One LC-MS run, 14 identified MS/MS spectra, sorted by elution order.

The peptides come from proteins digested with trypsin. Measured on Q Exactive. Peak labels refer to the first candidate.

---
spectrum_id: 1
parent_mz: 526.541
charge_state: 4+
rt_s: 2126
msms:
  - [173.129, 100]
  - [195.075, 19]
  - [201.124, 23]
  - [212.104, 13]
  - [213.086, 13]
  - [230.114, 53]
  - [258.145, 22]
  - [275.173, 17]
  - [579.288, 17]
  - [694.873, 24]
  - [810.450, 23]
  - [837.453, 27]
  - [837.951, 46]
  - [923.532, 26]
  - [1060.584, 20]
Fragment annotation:
ion	m/z
y2 +QK	275.17
y7	810.45
y8 +L	923.53
y9 +H	1060.58
y12++ +EQA	694.87
y15++ +TAI	837.45
b2 +TQ	230.11
y2-NH3	258.15
b2-H2O	212.10
b2-NH3	213.09
internal TV-CO	173.13
internal TV	201.12
y15++ M+1	837.95
Call: TQTVTAIEQAHLLVHADQK
Confidence: 90%

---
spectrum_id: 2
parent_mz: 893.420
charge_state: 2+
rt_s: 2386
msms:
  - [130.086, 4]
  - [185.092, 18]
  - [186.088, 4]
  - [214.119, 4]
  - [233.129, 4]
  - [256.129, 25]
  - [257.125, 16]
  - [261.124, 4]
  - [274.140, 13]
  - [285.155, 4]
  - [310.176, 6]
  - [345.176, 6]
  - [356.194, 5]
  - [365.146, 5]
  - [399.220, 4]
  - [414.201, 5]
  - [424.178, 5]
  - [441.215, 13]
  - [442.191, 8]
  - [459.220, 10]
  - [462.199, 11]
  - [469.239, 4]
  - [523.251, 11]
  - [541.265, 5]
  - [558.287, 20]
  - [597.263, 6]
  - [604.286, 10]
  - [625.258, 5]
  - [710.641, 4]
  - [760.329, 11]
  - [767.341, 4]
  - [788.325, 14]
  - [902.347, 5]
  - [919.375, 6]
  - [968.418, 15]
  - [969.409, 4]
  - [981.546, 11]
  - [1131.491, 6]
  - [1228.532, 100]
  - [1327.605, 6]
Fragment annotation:
ion	m/z
y2 +YK	310.18
y3 +M	441.22
y5 +YY	767.34
y7 +SN	968.42
y8 +Y	1131.49
y9 +P	1228.53
y10 +V	1327.61
b3 +TTA	274.14
b4 +A	345.18
b5 +N	459.22
b6 +V	558.29
y1-NH3	130.09
b2-H2O	185.09
b3-H2O	256.13
b5-NH3	442.19
b6-NH3	541.27
internal AN	186.09
internal NV	214.12
internal PY-CO	233.13
internal AAN	257.13
internal PY	261.12
internal ANV	285.16
internal AANV	356.19
internal YSN	365.15
internal PYSN	462.20
internal PYSNY	625.26
internal PYSNYY	788.33
Call: TTAANVPYSNYYMYK
Confidence: 99%

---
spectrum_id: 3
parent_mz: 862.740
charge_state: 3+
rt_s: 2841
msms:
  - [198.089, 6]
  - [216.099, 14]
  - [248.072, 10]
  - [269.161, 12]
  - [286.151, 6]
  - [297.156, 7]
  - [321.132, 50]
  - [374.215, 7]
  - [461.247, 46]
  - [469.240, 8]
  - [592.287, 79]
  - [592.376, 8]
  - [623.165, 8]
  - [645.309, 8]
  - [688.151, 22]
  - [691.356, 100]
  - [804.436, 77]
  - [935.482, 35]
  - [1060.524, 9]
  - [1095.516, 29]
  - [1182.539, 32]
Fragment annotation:
ion	m/z
y3 +AQR	374.22
y4 +S	461.25
y5 +M	592.29
y6 +V	691.36
y7 +I	804.44
y8 +M	935.48
y9 +C(cam)	1095.52
y10 +S	1182.54
b3 +GGT	216.10
b8	645.31
b12	1060.52
y2-NH3	286.15
b3-H2O	198.09
b4-H2O	297.16
b6-H2O	469.24
internal SC(cam)	248.07
Call: GGTVTAGTSSQITDGASC(cam)MIVMSAQR
Confidence: 90%

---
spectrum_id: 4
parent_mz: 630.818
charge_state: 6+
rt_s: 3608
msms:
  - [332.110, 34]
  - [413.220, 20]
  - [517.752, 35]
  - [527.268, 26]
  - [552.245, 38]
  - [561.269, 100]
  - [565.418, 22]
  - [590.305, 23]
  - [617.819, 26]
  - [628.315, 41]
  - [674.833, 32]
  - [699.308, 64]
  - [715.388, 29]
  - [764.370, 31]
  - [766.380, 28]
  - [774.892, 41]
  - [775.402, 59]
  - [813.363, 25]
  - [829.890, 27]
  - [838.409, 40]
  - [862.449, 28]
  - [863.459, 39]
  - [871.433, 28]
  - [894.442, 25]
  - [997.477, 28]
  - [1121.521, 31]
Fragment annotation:
ion	m/z
y3 +HTR	413.22
y4 +N	527.27
y5 +T	628.32
y7 +DK	871.43
y8++ +Y	517.75
y9 +S	1121.52
y9++	561.27
y10++ +L	617.82
y11++ +N	674.83
y13++ +SL	774.89
b5	552.25
b6 +F	699.31
b7 +N	813.36
b14++	764.37
b16++ +FL	894.44
y13-NH3++	766.38
internal TDD	332.11
Call: HIEDGFNPGARIGYFLTDDLSLNLSYDKTNHTR
Confidence: 90%

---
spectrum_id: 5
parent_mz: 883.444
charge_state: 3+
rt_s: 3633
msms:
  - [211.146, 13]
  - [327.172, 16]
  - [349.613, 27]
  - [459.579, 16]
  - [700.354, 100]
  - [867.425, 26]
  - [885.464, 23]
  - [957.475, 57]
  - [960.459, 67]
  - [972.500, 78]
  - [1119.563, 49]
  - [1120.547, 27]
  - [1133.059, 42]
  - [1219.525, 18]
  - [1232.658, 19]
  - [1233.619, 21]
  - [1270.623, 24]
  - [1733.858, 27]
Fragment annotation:
ion	m/z
y5	700.35
y7 +GK	885.46
y8 +S	972.50
y9 +F	1119.56
y10 +L	1232.66
y14	1733.86
y14++	867.43
y15++ +W	960.46
Call: AAIESGTVWWDAELFSGKPNWQR
Confidence: 90%

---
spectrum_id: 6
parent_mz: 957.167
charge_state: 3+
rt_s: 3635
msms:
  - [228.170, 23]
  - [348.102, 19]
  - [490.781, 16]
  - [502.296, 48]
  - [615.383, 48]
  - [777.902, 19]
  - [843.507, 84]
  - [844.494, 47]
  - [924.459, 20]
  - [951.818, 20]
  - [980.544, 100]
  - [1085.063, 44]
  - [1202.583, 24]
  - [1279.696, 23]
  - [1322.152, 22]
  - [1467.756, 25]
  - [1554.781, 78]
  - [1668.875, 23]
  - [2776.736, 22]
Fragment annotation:
ion	m/z
y4	502.30
y5 +I	615.38
y7 +LD	843.51
y8 +H	980.54
y8++	490.78
y11 +GEL	1279.70
y13 +GM	1467.76
y14 +S	1554.78
y14++	777.90
b2 +VK	228.17
b11	1202.58
Call: VKTDEETGQTIISGMGELHLDILVDR
Confidence: 90%

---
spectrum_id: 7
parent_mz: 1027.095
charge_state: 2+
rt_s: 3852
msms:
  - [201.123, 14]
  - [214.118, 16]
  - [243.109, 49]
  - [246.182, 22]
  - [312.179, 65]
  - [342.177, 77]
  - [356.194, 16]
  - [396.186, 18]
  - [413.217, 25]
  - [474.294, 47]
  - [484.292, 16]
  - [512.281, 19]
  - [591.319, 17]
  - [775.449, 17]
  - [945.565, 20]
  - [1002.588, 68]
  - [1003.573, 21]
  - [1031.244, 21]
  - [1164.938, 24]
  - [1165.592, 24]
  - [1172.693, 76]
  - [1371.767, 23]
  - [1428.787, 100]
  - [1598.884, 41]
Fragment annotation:
ion	m/z
y2 +VK	246.18
y4 +LD	474.29
y7 +TTV	775.45
y9 +GL	945.57
y10 +G	1002.59
y12 +GL	1172.69
y14 +AQ	1371.77
y15 +G	1428.79
y17 +GI	1598.88
b2 +VN	214.12
b3 +Q	342.18
b5 +LG	512.28
internal TV	201.12
internal NQ	243.11
internal NQL	356.19
internal NQLG	413.22
Call: VNQLGIGAQGLGGLTTVLDVK
Confidence: 99%

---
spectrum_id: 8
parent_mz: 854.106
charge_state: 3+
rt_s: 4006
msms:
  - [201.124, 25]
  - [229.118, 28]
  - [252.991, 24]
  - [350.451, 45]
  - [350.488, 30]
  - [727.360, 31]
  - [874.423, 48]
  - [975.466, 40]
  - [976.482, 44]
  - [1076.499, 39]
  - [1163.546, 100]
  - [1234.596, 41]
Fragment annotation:
ion	m/z
y5	727.36
y6 +F	874.42
y7 +T	975.47
y8 +T	1076.50
y9 +S	1163.55
y10 +A	1234.60
b2 +EV	229.12
a2	201.12
Call: EVLNIQAESQTLASTTFQNYFR
Confidence: 90%

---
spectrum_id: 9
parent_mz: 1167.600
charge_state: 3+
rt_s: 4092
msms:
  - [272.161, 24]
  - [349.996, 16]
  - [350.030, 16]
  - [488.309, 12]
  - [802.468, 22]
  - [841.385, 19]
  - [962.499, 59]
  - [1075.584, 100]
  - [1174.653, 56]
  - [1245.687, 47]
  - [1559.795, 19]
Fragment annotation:
ion	m/z
y4	488.31
y8	802.47
y9 +C(cam)	962.50
y10 +L	1075.58
y11 +V	1174.65
y12 +A	1245.69
b3 +TGI	272.16
Call: TGIIETTFKDETETDLFGEQAVLC(cam)GGTVELVK
Confidence: 90%

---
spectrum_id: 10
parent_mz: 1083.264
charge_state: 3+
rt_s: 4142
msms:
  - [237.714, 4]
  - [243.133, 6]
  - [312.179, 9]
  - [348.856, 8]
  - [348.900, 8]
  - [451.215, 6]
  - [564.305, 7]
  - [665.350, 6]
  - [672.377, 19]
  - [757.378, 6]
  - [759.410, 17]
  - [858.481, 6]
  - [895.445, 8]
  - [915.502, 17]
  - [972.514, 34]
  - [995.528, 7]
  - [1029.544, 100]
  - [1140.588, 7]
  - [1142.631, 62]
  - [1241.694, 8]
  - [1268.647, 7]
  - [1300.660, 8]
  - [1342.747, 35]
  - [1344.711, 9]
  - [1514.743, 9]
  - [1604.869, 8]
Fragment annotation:
ion	m/z
y7	672.38
y8 +S	759.41
y9 +V	858.48
y10 +G	915.50
y11 +G	972.51
y12 +G	1029.54
y13 +I	1142.63
y14 +V	1241.69
y15 +T	1342.75
y17 +YV	1604.87
b10	1140.59
b4-NH3	451.22
b5-NH3	564.31
b6-NH3	665.35
b8-NH3	895.45
b13-NH3++	757.38
internal LE	243.13
Call: QPLELTETVEKFDIYVTVIGGGVSGQAGAIR
Confidence: 90%

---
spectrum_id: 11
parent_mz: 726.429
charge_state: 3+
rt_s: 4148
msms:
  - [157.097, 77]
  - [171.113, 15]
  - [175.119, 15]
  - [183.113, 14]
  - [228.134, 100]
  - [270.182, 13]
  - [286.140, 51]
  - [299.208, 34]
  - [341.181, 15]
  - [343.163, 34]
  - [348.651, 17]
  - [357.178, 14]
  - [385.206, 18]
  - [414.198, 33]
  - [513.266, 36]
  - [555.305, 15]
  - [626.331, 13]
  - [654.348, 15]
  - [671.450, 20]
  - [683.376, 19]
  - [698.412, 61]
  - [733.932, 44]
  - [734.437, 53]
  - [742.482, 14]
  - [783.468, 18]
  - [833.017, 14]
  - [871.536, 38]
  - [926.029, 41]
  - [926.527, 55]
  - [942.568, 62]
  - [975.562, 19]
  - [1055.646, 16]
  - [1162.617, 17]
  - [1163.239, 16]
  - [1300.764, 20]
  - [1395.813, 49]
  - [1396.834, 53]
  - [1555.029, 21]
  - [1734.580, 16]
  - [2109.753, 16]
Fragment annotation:
ion	m/z
y6	671.45
y7 +A	742.48
y8 +E	871.54
y9 +A	942.57
y10 +L	1055.65
y13 +PDK	1395.81
y13++	698.41
y14++ +A	733.93
y15++ +V	783.47
y18++ +DAV	926.03
y19++ +V	975.56
b2 +VG	157.10
b3 +A	228.13
b6 +VDA	513.27
internal AV	171.11
internal AVV	270.18
internal AVD	286.14
internal PDK	341.18
internal GAVD	343.16
internal AVDA	357.18
internal VDAV	385.21
internal PDKLAE	654.35
y14++ M+1	734.44
y18++ M+1	926.53
Call: VGAVDAVVAPDKLAEAALNLIK
Confidence: 99%

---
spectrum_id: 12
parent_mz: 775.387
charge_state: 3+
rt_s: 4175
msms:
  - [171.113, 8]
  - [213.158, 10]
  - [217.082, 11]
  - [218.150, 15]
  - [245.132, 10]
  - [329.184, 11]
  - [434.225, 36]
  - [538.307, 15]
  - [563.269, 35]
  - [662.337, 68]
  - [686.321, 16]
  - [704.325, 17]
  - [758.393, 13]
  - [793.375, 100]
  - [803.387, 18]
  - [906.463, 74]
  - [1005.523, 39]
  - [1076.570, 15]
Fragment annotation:
ion	m/z
y2 +AK	218.15
y4 +SE	434.23
y5 +E	563.27
y6 +V	662.34
y7 +M	793.38
y8 +L	906.46
y9 +V	1005.52
y10 +A	1076.57
b7	704.33
y3-H2O	329.18
b7-H2O	686.32
internal VA	171.11
internal VL	213.16
internal SE	217.08
internal LM	245.13
Call: ASSLDMVVAGTSEAVLMVESEAK
Confidence: 90%

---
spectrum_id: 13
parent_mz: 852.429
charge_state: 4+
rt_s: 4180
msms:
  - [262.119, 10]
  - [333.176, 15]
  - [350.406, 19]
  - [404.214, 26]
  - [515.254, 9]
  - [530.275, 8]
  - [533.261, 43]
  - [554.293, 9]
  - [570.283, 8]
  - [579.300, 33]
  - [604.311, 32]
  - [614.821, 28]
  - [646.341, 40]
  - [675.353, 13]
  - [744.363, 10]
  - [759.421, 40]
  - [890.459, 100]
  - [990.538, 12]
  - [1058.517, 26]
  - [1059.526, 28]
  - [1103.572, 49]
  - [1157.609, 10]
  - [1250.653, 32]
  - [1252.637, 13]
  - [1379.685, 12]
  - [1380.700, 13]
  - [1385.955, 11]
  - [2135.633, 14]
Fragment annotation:
ion	m/z
y3 +GEK	333.18
y4 +A	404.21
y5 +E	533.26
y6 +L	646.34
y7 +L	759.42
y8 +M	890.46
y10 +NV	1103.57
y11 +F	1250.65
y12 +E	1379.69
b7	604.31
b8 +A	675.35
b13	1058.52
b14 +V	1157.61
b6-H2O	515.25
b9-H2O	744.36
b17-H2O	1380.70
internal FN	262.12
b13 M+1	1059.53
Call: FGVSAAAASAGPAVAAVAAEEQTEFNVMLLEAGEK
Confidence: 90%

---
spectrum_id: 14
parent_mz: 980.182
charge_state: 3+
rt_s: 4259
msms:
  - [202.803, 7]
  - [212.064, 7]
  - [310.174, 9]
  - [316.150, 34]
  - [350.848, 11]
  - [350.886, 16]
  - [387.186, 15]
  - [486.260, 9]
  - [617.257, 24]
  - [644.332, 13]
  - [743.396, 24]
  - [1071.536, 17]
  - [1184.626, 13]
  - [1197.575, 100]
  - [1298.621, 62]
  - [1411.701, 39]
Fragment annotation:
ion	m/z
y2 +YK	310.17
y10	1197.58
y11 +T	1298.62
y12 +L	1411.70
b3 +VTD	316.15
b5 +VA	486.26
b7 +SA	644.33
b8 +V	743.40
b12	1071.54
b13 +L	1184.63
internal TDVA	387.19
internal PDEFQ	617.26
Call: VTDVASAVAAADLVMILTPDEFQSALYK
Confidence: 90%